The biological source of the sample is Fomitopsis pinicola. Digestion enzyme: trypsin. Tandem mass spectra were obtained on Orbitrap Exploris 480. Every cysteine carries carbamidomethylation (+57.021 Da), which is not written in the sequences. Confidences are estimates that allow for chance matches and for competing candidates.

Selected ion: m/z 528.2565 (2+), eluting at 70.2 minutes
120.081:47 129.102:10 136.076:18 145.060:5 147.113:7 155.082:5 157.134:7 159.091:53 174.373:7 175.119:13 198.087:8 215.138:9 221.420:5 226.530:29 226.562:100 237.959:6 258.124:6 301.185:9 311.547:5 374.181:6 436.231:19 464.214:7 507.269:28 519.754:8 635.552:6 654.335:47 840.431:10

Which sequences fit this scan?
  GSAWFAGFGR (confidence 0.99)

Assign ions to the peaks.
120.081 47 imm F
129.102 10 ?
136.076 18 ?
145.060 5 b2
147.113 7 ?
155.082 5 ?
157.134 7 ?
159.091 53 imm W
174.373 7 ?
175.119 13 y1
198.087 8 b3-18
215.138 9 ?
221.420 5 ?
226.530 29 ?
226.562 100 ?
237.959 6 ?
258.124 6 AW internal
301.185 9 ?
311.547 5 ?
374.181 6 ?
436.231 19 y4
464.214 7 ?
507.269 28 y5
519.754 8 ?
635.552 6 ?
654.335 47 y6
840.431 10 ?

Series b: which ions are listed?
b2.

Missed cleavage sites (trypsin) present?
No site was missed.

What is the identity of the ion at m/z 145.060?
m/z 145.060 corresponds to b2, i.e. the first 2 residues (GS), charge 1+.

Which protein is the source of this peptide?
NADH dehydrogenase [ubiquinone] flavoprotein 1, mitochondrial (FOMPIDRAFT_1026132, S8DMC4, Fomitopsis schrenkii), residues 263 to 272.